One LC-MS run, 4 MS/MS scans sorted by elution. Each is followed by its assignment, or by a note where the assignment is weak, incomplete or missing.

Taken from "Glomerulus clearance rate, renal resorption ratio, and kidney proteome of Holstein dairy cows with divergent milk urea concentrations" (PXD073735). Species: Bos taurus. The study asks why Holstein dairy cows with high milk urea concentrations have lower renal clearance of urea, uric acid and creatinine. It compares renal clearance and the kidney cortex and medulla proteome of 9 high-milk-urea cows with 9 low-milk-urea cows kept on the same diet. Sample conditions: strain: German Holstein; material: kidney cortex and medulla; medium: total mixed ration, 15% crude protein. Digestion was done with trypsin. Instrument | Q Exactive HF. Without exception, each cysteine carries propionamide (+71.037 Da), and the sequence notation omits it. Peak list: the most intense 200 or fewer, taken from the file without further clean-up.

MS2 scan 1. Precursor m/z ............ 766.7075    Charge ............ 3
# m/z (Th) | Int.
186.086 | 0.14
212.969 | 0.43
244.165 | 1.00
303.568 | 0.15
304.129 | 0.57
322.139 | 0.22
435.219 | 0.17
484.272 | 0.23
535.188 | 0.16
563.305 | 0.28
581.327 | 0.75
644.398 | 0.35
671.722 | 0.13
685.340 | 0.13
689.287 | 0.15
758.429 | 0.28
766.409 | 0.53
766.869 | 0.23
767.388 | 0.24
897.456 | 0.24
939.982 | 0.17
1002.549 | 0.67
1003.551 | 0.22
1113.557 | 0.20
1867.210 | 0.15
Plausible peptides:
#1 GTYIQASSSDSAQGSDVSLTVPK (prob. 0.60)
Peak assignments: 244.165 is y2 | 644.398 is y6 | 1002.549 is y10 | 322.139 is b3 | 435.219 is b4 | 304.129 is b3-H2O | 186.086 is QG internal | 1003.551 is y10 13C

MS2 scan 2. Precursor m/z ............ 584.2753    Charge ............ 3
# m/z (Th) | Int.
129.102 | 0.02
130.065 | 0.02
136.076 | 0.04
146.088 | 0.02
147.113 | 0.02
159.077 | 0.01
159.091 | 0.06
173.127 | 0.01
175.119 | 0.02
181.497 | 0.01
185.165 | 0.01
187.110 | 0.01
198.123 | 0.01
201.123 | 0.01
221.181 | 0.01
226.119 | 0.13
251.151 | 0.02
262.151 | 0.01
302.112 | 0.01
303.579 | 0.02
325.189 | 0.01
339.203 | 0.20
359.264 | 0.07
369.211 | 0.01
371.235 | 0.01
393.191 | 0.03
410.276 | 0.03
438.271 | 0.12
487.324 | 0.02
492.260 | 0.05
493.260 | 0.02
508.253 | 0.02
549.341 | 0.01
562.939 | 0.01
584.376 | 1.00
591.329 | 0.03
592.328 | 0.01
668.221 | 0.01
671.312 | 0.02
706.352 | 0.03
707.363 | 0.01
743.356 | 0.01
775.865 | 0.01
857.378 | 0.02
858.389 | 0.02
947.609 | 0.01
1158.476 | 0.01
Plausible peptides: none found
A peptide near this m/z would explain some peaks: HLEGAYADWDVVMSR [z=3] - 175.119 is y1 | 251.151 is b2 | 262.151 is y2 | 393.191 is y3 | 492.260 is y4 | 508.253 is b5 | 591.329 is y5 | 671.312 is b6 | 706.352 is y6 | 857.378 is b8

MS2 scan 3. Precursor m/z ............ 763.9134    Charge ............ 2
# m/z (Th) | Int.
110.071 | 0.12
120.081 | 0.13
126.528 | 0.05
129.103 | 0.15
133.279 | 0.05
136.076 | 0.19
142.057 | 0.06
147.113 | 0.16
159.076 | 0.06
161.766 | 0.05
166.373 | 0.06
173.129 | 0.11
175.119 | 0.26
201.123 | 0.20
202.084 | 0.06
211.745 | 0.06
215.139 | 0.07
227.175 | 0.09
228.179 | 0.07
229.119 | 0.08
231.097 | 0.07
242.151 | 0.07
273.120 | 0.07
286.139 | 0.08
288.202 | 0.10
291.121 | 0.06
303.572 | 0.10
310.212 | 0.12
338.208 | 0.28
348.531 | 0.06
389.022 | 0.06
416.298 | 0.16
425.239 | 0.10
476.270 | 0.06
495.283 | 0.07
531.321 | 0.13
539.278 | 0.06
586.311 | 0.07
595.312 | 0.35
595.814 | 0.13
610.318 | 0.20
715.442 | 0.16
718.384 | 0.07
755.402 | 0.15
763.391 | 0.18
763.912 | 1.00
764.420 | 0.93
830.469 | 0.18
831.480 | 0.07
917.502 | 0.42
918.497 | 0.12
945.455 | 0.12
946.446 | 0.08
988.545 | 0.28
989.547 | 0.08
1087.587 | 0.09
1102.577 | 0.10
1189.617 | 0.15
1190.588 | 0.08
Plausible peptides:
#1 KVEKGLFDATSFGK (prob. 0.40)
Peak assignments: 147.113 is y1 | 539.278 is y5 | 610.318 is y6 | 917.502 is b8 | 988.545 is b9 | 129.103 is y1-H2O | 755.402 is precursor-NH3++ | 763.912 is precursor++ | 120.081 is immonium F | 764.420 is precursor++ 13C | 918.497 is b8 13C | 989.547 is b9 13C

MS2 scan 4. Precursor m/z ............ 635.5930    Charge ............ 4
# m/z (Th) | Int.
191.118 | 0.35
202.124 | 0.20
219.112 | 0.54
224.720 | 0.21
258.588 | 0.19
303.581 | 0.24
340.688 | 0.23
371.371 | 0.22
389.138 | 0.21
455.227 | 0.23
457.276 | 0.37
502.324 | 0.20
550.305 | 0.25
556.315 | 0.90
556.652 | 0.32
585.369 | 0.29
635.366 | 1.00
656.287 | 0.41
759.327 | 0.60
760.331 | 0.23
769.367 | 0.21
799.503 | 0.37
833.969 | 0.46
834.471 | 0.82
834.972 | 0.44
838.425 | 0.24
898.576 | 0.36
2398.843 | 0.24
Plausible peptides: not identified